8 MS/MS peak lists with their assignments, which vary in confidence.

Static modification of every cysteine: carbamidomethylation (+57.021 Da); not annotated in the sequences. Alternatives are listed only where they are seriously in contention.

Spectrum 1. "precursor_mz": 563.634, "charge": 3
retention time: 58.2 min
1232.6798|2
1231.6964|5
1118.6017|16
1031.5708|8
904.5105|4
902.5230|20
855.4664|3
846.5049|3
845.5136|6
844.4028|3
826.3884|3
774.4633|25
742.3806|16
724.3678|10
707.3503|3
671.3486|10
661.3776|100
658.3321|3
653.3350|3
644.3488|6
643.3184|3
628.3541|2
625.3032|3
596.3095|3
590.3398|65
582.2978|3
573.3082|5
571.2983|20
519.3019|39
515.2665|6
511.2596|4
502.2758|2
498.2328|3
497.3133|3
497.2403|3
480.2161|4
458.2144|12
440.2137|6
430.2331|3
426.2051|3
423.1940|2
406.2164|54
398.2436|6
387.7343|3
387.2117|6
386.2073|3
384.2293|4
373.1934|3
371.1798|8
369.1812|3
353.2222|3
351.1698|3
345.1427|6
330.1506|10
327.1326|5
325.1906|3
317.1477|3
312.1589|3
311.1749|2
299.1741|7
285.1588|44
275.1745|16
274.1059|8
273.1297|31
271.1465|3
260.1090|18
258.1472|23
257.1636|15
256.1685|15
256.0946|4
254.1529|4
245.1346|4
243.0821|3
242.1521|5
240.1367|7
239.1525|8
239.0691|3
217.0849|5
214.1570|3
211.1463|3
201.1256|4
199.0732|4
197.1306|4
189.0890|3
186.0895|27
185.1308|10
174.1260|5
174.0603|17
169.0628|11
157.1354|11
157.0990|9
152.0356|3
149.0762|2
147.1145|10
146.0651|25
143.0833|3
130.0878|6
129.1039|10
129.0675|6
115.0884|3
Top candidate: (+42.01)-MVGQLSEGAIAAIMQK
P(correct): 99%
Explained intensity: 79%
Neutral mass: 1687.880 Da
Ions assigned: 115.0884 is int(AA-CO) | 129.0675 is int(GA) | 129.1039 is y1-H2O | 130.0878 is y1-NH3 | 143.0833 is int(AA) | 146.0651 is a1 | 147.1145 is y1 | 157.0990 is int(VG) | 157.1354 is int(AI-CO) | 174.0603 is b1 | 185.1308 is int(AI) | 186.0895 is int(GQ) | 189.0890 is int(SE-CO) | 199.0732 is int(SE-H2O) | 201.1256 is int(LS) | 214.1570 is int(QL-CO) | 217.0849 is int(SE) | 242.1521 is int(QL) | 245.1346 is a2 | 256.0946 is int(SEG-H2O) | 256.1685 is int(AIA) | 257.1636 is y2-H2O | 258.1472 is y2-NH3 | 260.1090 is int(MQ) | 273.1297 is b2 | 274.1059 is int(SEG) | 275.1745 is y2 | 285.1588 is int(VGQ) | 299.1741 is int(GQL) | 330.1506 is b3 | 345.1427 is int(SEGA) | 373.1934 is int(IMQ) | 386.2073 is int(GQLS) | 387.2117 is int(AAIM) | 387.7343 is y7++ | 398.2436 is int(VGQL) | 406.2164 is y3 | 458.2144 is b4 | 502.2758 is y4-NH3 | 519.3019 is y4 | 571.2983 is b5 | 573.3082 is y5-NH3 | 590.3398 is y5 | 644.3488 is y6-NH3 | 658.3321 is b6 | 661.3776 is y6 | 774.4633 is y7 | 826.3884 is b8-H2O | 844.4028 is b8 | 902.5230 is y9 | 1031.5708 is y10 | 1118.6017 is y11 | 1231.6964 is y12

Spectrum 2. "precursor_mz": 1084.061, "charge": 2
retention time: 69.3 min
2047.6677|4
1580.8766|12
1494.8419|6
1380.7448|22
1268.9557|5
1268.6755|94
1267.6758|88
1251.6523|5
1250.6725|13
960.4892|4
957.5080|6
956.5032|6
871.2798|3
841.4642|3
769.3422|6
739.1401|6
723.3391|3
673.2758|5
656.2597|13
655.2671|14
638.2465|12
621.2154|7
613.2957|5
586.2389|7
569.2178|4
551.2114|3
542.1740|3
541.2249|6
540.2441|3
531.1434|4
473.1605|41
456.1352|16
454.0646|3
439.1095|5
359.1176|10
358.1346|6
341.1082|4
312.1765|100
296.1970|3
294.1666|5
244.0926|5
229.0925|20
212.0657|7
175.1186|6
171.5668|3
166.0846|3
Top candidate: NNEDISIIPPLFTVSVDHR at M+1
P(correct): 90%
Explained intensity: 73%
Neutral mass: 2166.107 Da (M+1 peak)
Ions assigned: 175.1186 is y1 | 212.0657 is b2-NH3 | 229.0925 is b2 | 244.0926 is int(NE) | 294.1666 is y2-H2O | 312.1765 is y2 | 341.1082 is b3-NH3 | 358.1346 is b3 | 359.1176 is int(NED) | 456.1352 is b4-NH3 | 473.1605 is b4 | 569.2178 is b5-NH3 | 586.2389 is b5 | 655.2671 is b6-H2O | 673.2758 is b6 | 960.4892 is y8 | 1267.6758 is y11 | 1268.6755 is y11 isotope | 1580.8766 is y14

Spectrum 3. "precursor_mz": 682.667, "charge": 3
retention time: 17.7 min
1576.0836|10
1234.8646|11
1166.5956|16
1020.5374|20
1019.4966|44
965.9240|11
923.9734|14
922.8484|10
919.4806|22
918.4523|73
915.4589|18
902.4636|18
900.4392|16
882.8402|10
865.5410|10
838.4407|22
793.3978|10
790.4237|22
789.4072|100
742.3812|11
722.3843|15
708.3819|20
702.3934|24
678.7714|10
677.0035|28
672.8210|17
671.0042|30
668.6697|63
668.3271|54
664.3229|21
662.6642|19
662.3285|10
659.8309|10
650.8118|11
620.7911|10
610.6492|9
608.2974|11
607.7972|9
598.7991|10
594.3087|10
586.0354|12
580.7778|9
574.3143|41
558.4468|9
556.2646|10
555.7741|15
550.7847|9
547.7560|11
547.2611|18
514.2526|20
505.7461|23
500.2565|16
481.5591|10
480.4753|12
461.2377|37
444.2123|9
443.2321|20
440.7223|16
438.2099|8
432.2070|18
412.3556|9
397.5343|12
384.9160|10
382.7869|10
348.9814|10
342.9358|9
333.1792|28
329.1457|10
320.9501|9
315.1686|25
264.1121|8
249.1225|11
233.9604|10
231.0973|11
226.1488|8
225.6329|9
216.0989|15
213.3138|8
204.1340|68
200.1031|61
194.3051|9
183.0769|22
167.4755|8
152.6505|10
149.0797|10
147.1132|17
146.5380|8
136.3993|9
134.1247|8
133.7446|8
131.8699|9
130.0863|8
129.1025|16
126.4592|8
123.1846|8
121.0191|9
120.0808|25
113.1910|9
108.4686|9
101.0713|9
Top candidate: AQEHKR(+0.98)EFTESQLQEGK
P(correct): 85%
Other contenders: AQ(+0.98)EHKREFTESQLQEGK, probability 10%
Explained intensity: 48%
Neutral mass: 2044.979 Da
Ions assigned for the first candidate: 101.0713 is Q immonium | 120.0808 is F immonium | 129.1025 is y1-H2O | 130.0863 is y1-NH3 | 147.1132 is y1 | 183.0769 is b2-NH3 | 200.1031 is b2 | 204.1340 is y2 | 216.0989 is int(SQ) | 231.0973 is int(TE) | 249.1225 is int(FT) | 315.1686 is y3-H2O | 329.1457 is b3 | 333.1792 is y3 | 432.2070 is b7-NH3++ | 440.7223 is b7++ | 443.2321 is y4-H2O | 444.2123 is y4-NH3 | 461.2377 is y4 | 505.7461 is b8-NH3++ | 514.2526 is b8++ | 555.7741 is b9-H2O++ | 556.2646 is b9-NH3++ | 574.3143 is y5 | 594.3087 is b5 | 620.7911 is b10-NH3++ | 672.8210 is b11++ | 677.0035 is parent-NH3+++ | 789.4072 is y7 | 793.3978 is b13++ | 900.4392 is y8-H2O | 918.4523 is y8 | 1019.4966 is y9

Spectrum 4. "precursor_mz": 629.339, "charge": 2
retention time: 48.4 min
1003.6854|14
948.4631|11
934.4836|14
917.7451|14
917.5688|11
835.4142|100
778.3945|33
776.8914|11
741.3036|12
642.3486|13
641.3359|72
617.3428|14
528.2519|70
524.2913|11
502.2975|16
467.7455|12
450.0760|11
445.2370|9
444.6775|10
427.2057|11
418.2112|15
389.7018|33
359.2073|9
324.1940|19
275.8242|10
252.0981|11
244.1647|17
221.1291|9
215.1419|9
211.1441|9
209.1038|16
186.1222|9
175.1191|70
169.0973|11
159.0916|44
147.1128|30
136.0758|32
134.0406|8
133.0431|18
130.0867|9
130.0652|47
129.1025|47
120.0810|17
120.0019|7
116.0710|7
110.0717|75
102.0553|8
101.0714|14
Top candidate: (-17.03)-QVLVGHLTHDR
P(correct): 99%
Explained intensity: 52%
Neutral mass: 1256.663 Da
Ions assigned: 101.0714 is Q immonium | 110.0717 is H immonium | 175.1191 is y1 | 324.1940 is b3 | 389.7018 is y6++ | 418.2112 is y7++ | 427.2057 is y3 | 467.7455 is y8++ | 524.2913 is y9++ | 528.2519 is y4 | 617.3428 is b6 | 641.3359 is y5 | 778.3945 is y6 | 835.4142 is y7 | 934.4836 is y8

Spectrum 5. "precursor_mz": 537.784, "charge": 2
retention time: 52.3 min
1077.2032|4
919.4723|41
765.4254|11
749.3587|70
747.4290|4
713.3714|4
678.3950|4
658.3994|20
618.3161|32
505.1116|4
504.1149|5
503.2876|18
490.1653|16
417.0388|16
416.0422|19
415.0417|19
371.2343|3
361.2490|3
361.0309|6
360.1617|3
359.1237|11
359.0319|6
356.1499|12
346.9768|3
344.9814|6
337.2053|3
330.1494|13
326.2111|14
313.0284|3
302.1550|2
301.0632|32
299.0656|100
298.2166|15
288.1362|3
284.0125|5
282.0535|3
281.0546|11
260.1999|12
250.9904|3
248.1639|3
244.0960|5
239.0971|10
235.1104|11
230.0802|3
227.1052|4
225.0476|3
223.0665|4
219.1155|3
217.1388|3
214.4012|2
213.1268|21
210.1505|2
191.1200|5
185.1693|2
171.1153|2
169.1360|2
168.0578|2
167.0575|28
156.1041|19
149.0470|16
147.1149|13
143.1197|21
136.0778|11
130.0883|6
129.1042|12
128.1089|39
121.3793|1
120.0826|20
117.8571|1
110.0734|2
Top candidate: (+42.01)-LGLMDNEIK
P(correct): 99%
Explained intensity: 42%
Neutral mass: 1073.553 Da
Ions assigned: 128.1089 is a1 | 129.1042 is y1-H2O | 130.0883 is y1-NH3 | 147.1149 is y1 | 156.1041 is b1 | 213.1268 is b2 | 260.1999 is y2 | 298.2166 is a3 | 302.1550 is int(GLM) | 326.2111 is b3 | 359.1237 is int(DNE) | 360.1617 is int(LMD) | 371.2343 is y3-H2O | 490.1653 is int(MDNE) | 503.2876 is y4 | 618.3161 is y5 | 749.3587 is y6 | 919.4723 is y8

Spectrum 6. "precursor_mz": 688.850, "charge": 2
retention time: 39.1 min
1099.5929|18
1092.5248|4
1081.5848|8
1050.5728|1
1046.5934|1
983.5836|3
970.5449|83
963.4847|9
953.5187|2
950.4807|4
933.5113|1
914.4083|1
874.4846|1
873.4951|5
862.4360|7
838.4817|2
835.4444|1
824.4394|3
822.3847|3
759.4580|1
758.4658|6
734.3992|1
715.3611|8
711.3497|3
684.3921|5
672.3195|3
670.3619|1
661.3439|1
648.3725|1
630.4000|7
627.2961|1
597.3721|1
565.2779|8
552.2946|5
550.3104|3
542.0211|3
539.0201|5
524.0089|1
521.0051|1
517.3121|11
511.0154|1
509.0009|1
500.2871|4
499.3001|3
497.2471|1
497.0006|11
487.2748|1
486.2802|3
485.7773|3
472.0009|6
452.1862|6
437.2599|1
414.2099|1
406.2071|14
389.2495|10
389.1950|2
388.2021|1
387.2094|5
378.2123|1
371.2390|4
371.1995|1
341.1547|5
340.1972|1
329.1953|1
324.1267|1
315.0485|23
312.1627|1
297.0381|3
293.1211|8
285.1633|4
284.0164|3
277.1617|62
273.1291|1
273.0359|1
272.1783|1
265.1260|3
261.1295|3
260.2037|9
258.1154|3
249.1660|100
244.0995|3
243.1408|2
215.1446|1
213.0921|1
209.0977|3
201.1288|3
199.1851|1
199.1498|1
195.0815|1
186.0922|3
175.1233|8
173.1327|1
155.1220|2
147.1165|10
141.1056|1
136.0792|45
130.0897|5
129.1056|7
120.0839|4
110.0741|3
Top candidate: LYEPDQ(+0.98)LQELK
P(correct): 25%
Other contenders: LYEPDQLQ(+0.98)ELK, probability 25%; LYEPDQLQELK at M+1, probability 10%
Neutral mass: 1375.685 Da
Ions assigned for the first candidate: -

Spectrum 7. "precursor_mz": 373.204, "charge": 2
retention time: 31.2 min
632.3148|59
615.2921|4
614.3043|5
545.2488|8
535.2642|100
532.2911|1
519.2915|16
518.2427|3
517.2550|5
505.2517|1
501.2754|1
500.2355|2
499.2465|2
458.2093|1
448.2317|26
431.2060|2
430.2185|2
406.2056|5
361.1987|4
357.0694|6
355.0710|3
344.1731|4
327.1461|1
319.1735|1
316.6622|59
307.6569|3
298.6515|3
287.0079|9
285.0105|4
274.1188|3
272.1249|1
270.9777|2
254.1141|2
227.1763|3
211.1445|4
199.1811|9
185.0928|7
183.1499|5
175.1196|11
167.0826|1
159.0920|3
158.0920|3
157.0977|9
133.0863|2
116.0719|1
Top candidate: IPSSWR
P(correct): 99%
Explained intensity: 80%
Neutral mass: 744.393 Da
Ions assigned: 157.0977 is int(PS-CO) | 158.0920 is y1-NH3 | 159.0920 is W immonium | 167.0826 is int(PS-H2O) | 175.1196 is y1 | 183.1499 is a2 | 185.0928 is int(PS) | 211.1445 is b2 | 254.1141 is int(PSS-H2O) | 272.1249 is int(PSS) | 274.1188 is int(SW) | 307.6569 is y5-H2O++ | 316.6622 is y5++ | 344.1731 is y2-NH3 | 361.1987 is y2 | 430.2185 is y3-H2O | 431.2060 is y3-NH3 | 448.2317 is y3 | 517.2550 is y4-H2O | 518.2427 is y4-NH3 | 535.2642 is y4 | 614.3043 is y5-H2O | 615.2921 is y5-NH3 | 632.3148 is y5

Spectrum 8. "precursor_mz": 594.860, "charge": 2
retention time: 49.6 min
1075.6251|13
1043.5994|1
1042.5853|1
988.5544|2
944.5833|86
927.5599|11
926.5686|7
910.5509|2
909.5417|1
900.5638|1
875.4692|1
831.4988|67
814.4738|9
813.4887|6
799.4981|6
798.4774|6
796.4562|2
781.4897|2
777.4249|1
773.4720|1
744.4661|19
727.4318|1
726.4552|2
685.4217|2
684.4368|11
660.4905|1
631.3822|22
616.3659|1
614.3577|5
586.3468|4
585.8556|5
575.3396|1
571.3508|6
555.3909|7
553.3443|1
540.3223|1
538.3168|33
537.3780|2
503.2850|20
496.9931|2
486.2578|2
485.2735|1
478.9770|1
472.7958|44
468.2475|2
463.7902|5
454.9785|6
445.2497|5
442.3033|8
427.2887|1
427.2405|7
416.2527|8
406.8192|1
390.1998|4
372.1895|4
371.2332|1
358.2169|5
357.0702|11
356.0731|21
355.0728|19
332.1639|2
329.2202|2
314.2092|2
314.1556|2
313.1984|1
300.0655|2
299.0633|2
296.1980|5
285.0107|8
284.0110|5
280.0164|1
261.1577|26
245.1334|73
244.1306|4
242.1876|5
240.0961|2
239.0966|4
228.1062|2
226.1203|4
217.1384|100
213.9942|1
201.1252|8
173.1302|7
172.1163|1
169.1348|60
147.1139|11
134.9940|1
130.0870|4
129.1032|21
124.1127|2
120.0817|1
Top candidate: LMLSLKLENK
P(correct): 99%
Explained intensity: 75%
Neutral mass: 1187.705 Da
Ions assigned: 129.1032 is y1-H2O | 130.0870 is y1-NH3 | 147.1139 is y1 | 173.1302 is int(LS-CO) | 201.1252 is int(LS) | 217.1384 is a2 | 242.1876 is int(LK) | 244.1306 is y2-NH3 | 245.1334 is b2 | 261.1577 is y2 | 296.1980 is int(LSL-H2O) | 314.1556 is int(MLS-H2O) | 314.2092 is int(LSL) | 329.2202 is int(SLK) | 332.1639 is int(MLS) | 358.2169 is b3 | 371.2332 is int(KLE) | 372.1895 is y3-H2O | 390.1998 is y3 | 416.2527 is y7++ | 427.2405 is b4-H2O | 442.3033 is int(LSLK) | 445.2497 is b4 | 463.7902 is y8-H2O++ | 472.7958 is y8++ | 485.2735 is y4-H2O | 486.2578 is y4-NH3 | 503.2850 is y4 | 538.3168 is y9++ | 540.3223 is b5-H2O | 585.8556 is parent-H2O++ | 586.3468 is parent-NH3++ | 614.3577 is y5-NH3 | 631.3822 is y5 | 726.4552 is y6-H2O | 744.4661 is y6 | 813.4887 is y7-H2O | 814.4738 is y7-NH3 | 831.4988 is y7 | 910.5509 is b8-H2O | 926.5686 is y8-H2O | 927.5599 is y8-NH3 | 944.5833 is y8 | 1075.6251 is y9

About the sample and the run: Species sampled: Homo sapiens. Digestion enzyme: trypsin. Which fragmentation method? HCD.